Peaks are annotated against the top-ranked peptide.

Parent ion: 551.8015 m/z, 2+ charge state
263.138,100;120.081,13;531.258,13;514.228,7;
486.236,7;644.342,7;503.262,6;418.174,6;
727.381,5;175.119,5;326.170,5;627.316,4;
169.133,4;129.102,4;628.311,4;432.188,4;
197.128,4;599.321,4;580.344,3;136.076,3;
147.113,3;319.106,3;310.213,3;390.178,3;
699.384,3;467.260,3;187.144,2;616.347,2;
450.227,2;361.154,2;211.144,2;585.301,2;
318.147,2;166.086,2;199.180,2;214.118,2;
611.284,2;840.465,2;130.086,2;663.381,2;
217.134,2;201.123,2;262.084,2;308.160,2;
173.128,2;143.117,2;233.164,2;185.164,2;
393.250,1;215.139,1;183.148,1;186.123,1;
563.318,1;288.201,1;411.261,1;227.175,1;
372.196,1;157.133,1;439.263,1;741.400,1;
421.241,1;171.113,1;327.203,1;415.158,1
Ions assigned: 166.086: y1 +F; 263.138: y2 +P; 171.113: b2 +LG; 318.147: b3 +M(ox); 432.188: b4 +N; 531.258: b5 +V; 644.342: b6 +I; 741.400: b7 +P; 840.465: b8 +V; 467.260: b5-CH4SO; 514.228: b5-NH3; 580.344: b6-CH4SO; 627.316: b6-NH3; 143.117: a2; 503.262: a5; 616.347: a6; 169.133: int. PV-CO; 183.148: int. IP-CO; 186.123: int. NV-CO; 197.128: int. PV; 211.144: int. IP; 214.118: int. NV; 262.084: int. M(ox)N; 310.213: int. VIP; 319.106: int. GM(ox)N; 327.203: int. NVI; 361.154: int. M(ox)NV; 418.174: int. GM(ox)NV; 120.081: Imm-F
Sequences that fit:
- LGM(ox)NVIPVPF (confidence 99%)
Mods: oxidation on M3 | Calculated monoisotopic mass: 1101.5893 Da | Precursor mass error: -0.7 ppm | Neutral mass: 1101.588 Da | Cleavage: one end was not made by the enzyme | Stretches of unproven order: L1-G2

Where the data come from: Experimental condition: organism: Homo sapiens; material: dental calculus; extract: EDTA demineralization, FASP tryptic digest. Proteins were digested with trypsin. Spectra from Q Exactive HF.